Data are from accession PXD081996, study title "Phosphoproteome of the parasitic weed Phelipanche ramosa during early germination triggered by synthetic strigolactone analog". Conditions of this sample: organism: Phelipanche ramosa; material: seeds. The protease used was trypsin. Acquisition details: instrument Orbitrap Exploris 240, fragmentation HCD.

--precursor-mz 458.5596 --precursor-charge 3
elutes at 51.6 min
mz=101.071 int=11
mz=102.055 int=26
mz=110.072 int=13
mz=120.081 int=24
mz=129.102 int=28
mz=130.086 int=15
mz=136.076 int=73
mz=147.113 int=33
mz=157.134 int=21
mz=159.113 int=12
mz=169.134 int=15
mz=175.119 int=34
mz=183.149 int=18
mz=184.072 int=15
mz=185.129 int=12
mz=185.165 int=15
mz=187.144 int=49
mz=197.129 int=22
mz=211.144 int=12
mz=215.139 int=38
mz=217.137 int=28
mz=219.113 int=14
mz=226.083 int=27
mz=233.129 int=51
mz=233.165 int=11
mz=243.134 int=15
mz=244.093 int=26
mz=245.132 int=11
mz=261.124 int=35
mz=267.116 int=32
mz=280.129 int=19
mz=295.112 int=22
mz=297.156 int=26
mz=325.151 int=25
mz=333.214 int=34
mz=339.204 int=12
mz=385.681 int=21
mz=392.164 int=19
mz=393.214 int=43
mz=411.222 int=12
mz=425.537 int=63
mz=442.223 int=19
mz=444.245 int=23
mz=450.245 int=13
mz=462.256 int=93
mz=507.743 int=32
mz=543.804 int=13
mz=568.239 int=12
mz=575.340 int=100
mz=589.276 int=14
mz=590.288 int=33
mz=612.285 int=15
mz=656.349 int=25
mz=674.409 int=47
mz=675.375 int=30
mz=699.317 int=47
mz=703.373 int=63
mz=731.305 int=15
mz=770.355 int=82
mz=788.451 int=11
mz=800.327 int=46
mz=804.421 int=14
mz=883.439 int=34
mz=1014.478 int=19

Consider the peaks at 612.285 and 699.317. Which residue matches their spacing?
Delta = 87.032; match: serine (S) (residue mass 87.032).

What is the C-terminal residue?
It is arginine (R).

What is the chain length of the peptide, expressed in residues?
Number of residues: 12.

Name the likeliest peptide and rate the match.
VPYMIASGNHER
Est. probability: 0.99

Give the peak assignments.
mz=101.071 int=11 [?]
mz=102.055 int=26 [E immonium]
mz=110.072 int=13 [H immonium]
mz=120.081 int=24 [?]
mz=129.102 int=28 [?]
mz=130.086 int=15 [?]
mz=136.076 int=73 [Y immonium]
mz=147.113 int=33 [?]
mz=157.134 int=21 [?]
mz=159.113 int=12 [?]
mz=169.134 int=15 [a2]
mz=175.119 int=34 [y1]
mz=183.149 int=18 [?]
mz=184.072 int=15 [?]
mz=185.129 int=12 [?]
mz=185.165 int=15 [?]
mz=187.144 int=49 [?]
mz=197.129 int=22 [b2]
mz=211.144 int=12 [?]
mz=215.139 int=38 [?]
mz=217.137 int=28 [?]
mz=219.113 int=14 [?]
mz=226.083 int=27 [?]
mz=233.129 int=51 [?]
mz=233.165 int=11 [?]
mz=243.134 int=15 [?]
mz=244.093 int=26 [?]
mz=245.132 int=11 [?]
mz=261.124 int=35 [?]
mz=267.116 int=32 [?]
mz=280.129 int=19 [?]
mz=295.112 int=22 [?]
mz=297.156 int=26 [?]
mz=325.151 int=25 [?]
mz=333.214 int=34 [?]
mz=339.204 int=12 [?]
mz=385.681 int=21 [y7(2+)]
mz=392.164 int=19 [int. PYM]
mz=393.214 int=43 [?]
mz=411.222 int=12 [?]
mz=425.537 int=63 [y11(3+)]
mz=442.223 int=19 [y8(2+)]
mz=444.245 int=23 [?]
mz=450.245 int=13 [?]
mz=462.256 int=93 [?]
mz=507.743 int=32 [y9(2+)]
mz=543.804 int=13 [?]
mz=568.239 int=12 [?]
mz=575.340 int=100 [?]
mz=589.276 int=14 [y10(2+)]
mz=590.288 int=33 [?]
mz=612.285 int=15 [y5]
mz=656.349 int=25 [?]
mz=674.409 int=47 [?]
mz=675.375 int=30 [?]
mz=699.317 int=47 [y6]
mz=703.373 int=63 [?]
mz=731.305 int=15 [?]
mz=770.355 int=82 [y7]
mz=788.451 int=11 [?]
mz=800.327 int=46 [?]
mz=804.421 int=14 [?]
mz=883.439 int=34 [y8]
mz=1014.478 int=19 [y9]